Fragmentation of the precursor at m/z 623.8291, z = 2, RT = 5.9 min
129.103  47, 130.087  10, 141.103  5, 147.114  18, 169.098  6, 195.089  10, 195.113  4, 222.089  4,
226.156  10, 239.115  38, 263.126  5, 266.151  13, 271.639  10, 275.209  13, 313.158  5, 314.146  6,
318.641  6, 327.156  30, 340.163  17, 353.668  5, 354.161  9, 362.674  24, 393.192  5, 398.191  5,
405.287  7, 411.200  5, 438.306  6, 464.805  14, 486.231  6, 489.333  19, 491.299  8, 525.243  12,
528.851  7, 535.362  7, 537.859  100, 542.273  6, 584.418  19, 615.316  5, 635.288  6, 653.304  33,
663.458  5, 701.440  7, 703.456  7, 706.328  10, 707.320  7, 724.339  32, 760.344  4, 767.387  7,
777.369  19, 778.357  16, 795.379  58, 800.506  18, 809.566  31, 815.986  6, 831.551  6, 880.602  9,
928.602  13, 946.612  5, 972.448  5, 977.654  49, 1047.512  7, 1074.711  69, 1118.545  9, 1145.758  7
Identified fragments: y1-H2O 129.103; y1-NH3 130.087; y1 147.114; y2 275.209; b5-H2O²⁺ 313.158; precursor-NH3²⁺ 615.316; b8 972.448; y8 1047.512; y9 1118.545
Suggested sequence: KAWQEEAEKK
Est. probability: 0.90
Alternatives: none found
Modifications: none
Monoisotopic mass: 1245.6354 Da
Error: +6.6 ppm
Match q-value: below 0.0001
From protein: VWA containing CoxE protein (DEACI_0221, A0A8S0W9V6)
Residues: 81-90
Organism: Acididesulfobacillus acetoxydans
Stretches of unproven order: W3-E8
Probably co-isolated: THTANQAAPPAPKPIVKK, 3+, precursor 623.70. Ions: b2 239.115; b3 340.163; b4 411.200; b5 525.243; y5 584.418; b6 653.304; b7 724.339; b8 795.379; y7 809.566; y8 880.602; y9 977.654; y10 1074.711

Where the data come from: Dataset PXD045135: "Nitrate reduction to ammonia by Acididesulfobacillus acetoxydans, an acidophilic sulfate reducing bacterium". Sample species: Acididesulfobacillus acetoxydans. Sample conditions: strain: DSM 29876; material: cells; medium: anoxic basal medium with glycerol and yeast extract; time: mid-exponential phase; treatment: nitrate as electron acceptor (20 mM nitrate). The peptides result from digestion with trypsin. Spectra from Orbitrap Exploris 480, fragmentation method HCD.